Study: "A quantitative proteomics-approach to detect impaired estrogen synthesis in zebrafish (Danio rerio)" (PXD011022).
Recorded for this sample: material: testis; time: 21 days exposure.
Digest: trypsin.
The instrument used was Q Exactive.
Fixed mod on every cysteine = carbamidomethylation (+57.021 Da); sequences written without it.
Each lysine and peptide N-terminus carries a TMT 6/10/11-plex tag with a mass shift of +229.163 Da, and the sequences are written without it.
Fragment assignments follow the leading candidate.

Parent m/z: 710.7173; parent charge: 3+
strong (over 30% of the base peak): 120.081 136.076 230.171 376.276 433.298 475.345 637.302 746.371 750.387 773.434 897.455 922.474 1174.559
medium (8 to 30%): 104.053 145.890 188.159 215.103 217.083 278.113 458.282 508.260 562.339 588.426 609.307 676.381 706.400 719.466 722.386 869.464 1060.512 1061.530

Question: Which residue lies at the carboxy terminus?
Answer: The residue is lysine (K).

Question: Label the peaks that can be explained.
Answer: whole tag 230.171; y1 376.276; b6 922.474; F immonium 120.081; y2 475.345; b4 706.400; y4 719.466; y3 588.426; b2 458.282; M immonium 104.053

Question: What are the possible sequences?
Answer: DLTFTDVDSTSMLVK
Estimated confidence: 0.99

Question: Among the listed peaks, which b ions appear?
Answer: b2, b4 and b6.